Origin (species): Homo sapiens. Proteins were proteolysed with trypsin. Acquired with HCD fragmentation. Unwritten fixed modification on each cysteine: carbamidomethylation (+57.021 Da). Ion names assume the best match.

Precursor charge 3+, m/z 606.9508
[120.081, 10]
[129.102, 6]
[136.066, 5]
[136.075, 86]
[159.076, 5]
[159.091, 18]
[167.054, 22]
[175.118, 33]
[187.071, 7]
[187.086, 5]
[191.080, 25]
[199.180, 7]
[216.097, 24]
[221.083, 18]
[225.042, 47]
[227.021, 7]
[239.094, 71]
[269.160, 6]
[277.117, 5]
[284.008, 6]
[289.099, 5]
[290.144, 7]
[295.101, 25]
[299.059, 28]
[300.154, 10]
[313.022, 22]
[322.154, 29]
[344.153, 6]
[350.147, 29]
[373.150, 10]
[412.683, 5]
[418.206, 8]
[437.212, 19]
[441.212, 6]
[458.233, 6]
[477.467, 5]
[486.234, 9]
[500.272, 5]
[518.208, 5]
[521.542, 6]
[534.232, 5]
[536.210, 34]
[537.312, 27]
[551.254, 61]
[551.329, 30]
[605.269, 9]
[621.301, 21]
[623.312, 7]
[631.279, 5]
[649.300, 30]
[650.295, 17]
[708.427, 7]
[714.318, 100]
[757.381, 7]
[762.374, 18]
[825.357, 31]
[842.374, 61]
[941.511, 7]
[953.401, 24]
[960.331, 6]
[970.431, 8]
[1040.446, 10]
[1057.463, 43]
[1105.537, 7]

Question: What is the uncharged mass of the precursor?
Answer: The neutral mass is 1817.831 Da, from (m/z − 1.00728) × 3.

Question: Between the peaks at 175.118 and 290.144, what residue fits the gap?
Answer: The distance between the peaks is 115.026, which fits the residue mass of aspartate (D), 115.027.

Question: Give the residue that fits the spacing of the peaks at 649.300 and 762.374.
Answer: The difference is 113.074, which corresponds to leucine or isoleucine (L/I), residue mass 113.084.

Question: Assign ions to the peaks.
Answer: 120.081 is imm. F; 136.075 is imm. Y; 159.076 is internal GE-CO; 159.091 is imm. W; 175.118 is y_1; 187.071 is internal GE; 216.097 is internal SQ; 290.144 is y_2; 300.154 is internal GEI; 322.154 is a_2; 344.153 is internal SQQ; 350.147 is b_2; 373.150 is internal WGE; 412.683 is y_6-H2O 2+; 437.212 is y_3; 486.234 is internal WGEI; 534.232 is y_4-NH3; 536.210 is b_4; 551.254 is y_4; 621.301 is a_5; 631.279 is b_5-H2O; 649.300 is b_5; 714.318 is y_5; 762.374 is b_6; 825.357 is y_6-NH3; 842.374 is y_6; 953.401 is y_7-NH3; 970.431 is y_7; 1040.446 is y_8-NH3; 1057.463 is y_8; 1105.537 is b_9

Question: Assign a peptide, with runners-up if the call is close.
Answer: YWGEIISQQYNFDR 99%

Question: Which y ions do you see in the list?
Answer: y1, y2, y3, y4, y5, y6, y7 and y8.

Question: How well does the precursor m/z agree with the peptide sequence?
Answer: The calculated m/z equals 606.9530; accordingly, the error equals -3.7 ppm.

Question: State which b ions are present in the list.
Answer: b2, b4, b5, b6 and b9.

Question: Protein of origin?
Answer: Insulin-degrading enzyme (IDE, P14735), residues 907 to 920.